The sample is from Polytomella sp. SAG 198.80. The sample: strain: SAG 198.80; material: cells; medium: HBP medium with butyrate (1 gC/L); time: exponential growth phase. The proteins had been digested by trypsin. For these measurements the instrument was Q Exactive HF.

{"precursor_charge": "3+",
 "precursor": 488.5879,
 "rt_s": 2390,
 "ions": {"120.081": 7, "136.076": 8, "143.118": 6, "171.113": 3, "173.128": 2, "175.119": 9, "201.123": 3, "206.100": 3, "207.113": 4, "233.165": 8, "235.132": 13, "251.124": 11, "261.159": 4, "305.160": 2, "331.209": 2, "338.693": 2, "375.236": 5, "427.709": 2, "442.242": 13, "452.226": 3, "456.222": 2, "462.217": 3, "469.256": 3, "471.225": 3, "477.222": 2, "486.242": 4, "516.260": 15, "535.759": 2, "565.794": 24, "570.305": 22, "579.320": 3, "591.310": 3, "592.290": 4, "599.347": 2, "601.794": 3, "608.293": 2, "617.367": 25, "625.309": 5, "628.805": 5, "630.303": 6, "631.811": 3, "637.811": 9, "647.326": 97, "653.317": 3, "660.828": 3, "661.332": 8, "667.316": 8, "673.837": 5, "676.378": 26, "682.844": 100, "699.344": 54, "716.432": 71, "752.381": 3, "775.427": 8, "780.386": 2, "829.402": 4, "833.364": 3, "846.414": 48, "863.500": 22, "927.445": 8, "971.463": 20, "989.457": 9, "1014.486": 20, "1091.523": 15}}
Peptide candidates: unassigned